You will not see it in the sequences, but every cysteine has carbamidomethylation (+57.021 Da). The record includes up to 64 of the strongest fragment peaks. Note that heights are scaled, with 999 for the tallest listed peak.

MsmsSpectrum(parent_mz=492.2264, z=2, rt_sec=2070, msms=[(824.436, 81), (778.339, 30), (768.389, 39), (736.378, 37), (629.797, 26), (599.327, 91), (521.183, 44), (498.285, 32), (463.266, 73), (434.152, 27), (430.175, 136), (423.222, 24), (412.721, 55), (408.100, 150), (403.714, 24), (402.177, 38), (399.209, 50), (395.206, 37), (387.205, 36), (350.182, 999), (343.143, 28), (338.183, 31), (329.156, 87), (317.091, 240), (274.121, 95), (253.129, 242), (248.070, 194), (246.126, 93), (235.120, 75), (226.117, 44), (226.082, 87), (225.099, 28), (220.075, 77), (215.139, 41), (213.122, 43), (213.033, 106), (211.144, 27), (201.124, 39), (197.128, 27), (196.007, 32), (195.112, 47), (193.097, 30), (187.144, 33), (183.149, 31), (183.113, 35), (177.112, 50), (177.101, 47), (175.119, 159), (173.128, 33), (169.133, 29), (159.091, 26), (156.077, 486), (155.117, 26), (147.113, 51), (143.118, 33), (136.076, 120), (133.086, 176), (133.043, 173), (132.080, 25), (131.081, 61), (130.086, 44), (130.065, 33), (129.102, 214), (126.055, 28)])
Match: SCCLIPPH
Confidence: 0.99
Modifications: only the fixed ones
Calculated mass: 982.4365 Da
Share of listed intensity explained: 51%
Cleavages seen: 6 of 7
Neutral mass: 982.438 Da
Order not shown by the fragments: S1-C2
Fragment annotation:
m/z 156.077: y1
m/z 253.129: y2
m/z 350.182: y3
m/z 463.266: y4
m/z 736.378: y6
m/z 248.070: b2
m/z 408.100: b3
m/z 521.183: b4
m/z 235.120: y2-H2O
m/z 220.075: a2
m/z 183.149: int(IP-CO)
m/z 195.112: int(PP)
m/z 211.144: int(IP)
m/z 246.126: int(CL-CO)
m/z 274.121: int(CL)
m/z 387.205: int(CLI)
m/z 434.152: int(CCL)
m/z 133.043: immonium C(cam)

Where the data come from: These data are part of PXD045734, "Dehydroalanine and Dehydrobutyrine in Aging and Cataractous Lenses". Sample origin: Homo sapiens. The sample: material: lens fiber cells; extract: urea-insoluble fraction; lens region: outer nucleus. The sample was digested using trypsin. The instrument in this experiment was Q Exactive; ions were fragmented by HCD.